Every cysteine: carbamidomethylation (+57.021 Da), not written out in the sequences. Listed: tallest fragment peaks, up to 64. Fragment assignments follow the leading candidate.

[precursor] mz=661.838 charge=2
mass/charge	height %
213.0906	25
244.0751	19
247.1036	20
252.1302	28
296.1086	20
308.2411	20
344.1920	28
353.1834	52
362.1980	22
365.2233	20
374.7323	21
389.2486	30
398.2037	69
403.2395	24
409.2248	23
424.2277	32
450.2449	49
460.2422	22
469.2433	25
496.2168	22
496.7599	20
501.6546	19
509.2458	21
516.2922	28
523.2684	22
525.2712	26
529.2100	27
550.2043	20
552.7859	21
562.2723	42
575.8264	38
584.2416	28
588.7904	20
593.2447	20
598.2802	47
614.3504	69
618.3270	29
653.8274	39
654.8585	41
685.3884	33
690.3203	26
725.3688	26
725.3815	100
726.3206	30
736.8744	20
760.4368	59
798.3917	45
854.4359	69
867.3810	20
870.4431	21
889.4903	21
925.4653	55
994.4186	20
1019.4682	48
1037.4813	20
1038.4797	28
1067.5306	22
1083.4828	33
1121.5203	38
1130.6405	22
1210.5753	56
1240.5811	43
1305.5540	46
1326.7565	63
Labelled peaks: 344.1920 = y3-H2O; 362.1980 = y3; 398.2037 = b4; 469.2433 = b5; 525.2712 = y4; 588.7904 = b11++; 598.2802 = b6; 618.3270 = y11++; 725.3815 = y6; 798.3917 = b8; 854.4359 = y7; 925.4653 = y8; 1019.4682 = y9-NH3
Call: SKAE(-h2o)AESLYQSK
Confidence: low, 50%
Also possible: S(-h2o)KAEAESLYQSK (very low, 35%); something else (very low, 15%)
The site of the modification is ambiguous.
Protein match: Keratin, type II cytoskeletal 1 (KRT1, P04264) | Residues: 365-376 | Neutral mass: 1321.661 Da

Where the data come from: The protease used was trypsin. The experiment used timsTOF Pro as its mass spectrometer.